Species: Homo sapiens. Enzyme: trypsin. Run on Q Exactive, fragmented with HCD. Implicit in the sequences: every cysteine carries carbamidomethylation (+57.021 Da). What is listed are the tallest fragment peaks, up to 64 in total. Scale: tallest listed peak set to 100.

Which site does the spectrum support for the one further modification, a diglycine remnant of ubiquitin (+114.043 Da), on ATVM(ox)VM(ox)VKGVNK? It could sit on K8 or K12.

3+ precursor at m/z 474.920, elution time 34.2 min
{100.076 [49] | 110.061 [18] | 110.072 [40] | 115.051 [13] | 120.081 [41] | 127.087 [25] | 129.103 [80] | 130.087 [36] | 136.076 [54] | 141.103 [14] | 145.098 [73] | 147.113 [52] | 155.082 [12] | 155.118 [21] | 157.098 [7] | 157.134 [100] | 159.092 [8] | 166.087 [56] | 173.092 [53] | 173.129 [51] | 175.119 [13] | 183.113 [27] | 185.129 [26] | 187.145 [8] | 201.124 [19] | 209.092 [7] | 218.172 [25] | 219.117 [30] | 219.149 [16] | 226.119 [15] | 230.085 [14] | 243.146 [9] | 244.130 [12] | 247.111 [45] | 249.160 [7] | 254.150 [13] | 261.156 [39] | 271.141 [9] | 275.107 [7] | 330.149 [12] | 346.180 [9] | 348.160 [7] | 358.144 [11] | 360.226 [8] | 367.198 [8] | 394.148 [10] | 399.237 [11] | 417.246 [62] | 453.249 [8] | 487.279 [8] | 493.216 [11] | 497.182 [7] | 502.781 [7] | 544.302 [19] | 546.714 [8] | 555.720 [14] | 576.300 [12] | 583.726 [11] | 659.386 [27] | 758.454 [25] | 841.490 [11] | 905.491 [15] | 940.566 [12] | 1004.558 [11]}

The ions y1 at 147.113, y3 at 360.226 and y4 at 417.246 fit K8 and not K12. Site = K8; peptide = ATVM(ox)VM(ox)VK(gg)GVNK.

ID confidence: near certain, 99%
Fragment assignments: y1 147.113 | y2 261.156 | y3 360.226 | y4 417.246 | y5 659.386 | y6 758.454 | y7 905.491 | y7^2+ 453.249 | y8 1004.558 | y8^2+ 502.781 | y9^2+ 576.300 | b2 173.092 | y1-18 129.103 | y1-17 130.087 | y2-18 243.146 | y2-17 244.130 | y4-18 399.237 | y7-64 841.490 | y9-64^2+ 544.302 | b2-18 155.082 | b3-18 254.150 | a2 145.098 | int. GVN 271.141 | int. TVM(ox)-18 330.149 | int. VM(ox)V 346.180 | int. TVM(ox) 348.160 | int. M(ox)VM(ox) 394.148 | int. VM(ox)VM(ox) 493.216